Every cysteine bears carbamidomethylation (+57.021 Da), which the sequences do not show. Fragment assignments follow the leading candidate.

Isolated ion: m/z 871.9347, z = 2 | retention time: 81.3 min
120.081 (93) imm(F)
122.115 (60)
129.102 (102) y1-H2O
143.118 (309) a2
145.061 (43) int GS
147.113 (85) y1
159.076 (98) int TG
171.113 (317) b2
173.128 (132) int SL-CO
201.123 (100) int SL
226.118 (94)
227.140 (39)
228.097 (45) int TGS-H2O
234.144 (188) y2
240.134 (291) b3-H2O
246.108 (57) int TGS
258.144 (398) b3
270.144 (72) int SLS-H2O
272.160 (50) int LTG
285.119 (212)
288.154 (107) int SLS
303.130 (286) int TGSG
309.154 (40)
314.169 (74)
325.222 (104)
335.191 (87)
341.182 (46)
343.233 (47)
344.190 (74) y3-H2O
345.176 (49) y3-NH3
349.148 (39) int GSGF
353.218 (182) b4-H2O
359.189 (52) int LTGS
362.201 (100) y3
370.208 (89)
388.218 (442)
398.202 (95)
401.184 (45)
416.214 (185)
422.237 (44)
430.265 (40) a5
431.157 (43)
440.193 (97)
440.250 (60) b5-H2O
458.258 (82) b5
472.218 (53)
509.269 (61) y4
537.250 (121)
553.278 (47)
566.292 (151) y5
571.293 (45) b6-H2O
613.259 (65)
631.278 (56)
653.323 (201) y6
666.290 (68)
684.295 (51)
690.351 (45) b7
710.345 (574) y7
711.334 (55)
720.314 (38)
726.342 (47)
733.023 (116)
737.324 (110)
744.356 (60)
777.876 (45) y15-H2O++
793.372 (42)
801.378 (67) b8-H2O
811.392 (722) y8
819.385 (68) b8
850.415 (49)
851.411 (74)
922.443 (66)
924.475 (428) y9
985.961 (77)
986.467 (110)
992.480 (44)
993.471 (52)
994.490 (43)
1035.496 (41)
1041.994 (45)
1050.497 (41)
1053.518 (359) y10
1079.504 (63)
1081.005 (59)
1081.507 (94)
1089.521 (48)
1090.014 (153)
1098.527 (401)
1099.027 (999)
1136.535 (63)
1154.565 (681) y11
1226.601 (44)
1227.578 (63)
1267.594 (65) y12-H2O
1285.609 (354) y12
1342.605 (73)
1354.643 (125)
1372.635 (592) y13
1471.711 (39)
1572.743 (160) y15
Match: AVSLSMTELTGSGFQSK, 99%
PTMs: none; Monoisotopic mass: 1741.8557 Da; Mass error: -0.5 ppm; Backbone bonds with an ion: 15 of 16; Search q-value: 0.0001; Observed mass: 1741.855 Da; Order not fixed by the main ion series: A1-V2

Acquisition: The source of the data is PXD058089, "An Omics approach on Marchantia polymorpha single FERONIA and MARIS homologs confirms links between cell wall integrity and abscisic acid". This one is from Marchantia polymorpha. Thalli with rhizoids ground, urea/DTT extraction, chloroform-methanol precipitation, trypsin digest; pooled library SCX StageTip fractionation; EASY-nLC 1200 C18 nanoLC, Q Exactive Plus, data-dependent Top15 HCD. Recorded for this sample: run type: fraction series; material: thallus with rhizoids; pooled conditions: Tak-1, Tak-2, Mpfer-1, Mpmri-1; extract: strong cation exchange fractionation; fraction: SCX fraction 6. enzyme=trypsin. Mass spectrometer Q Exactive Plus, fragmentation HCD.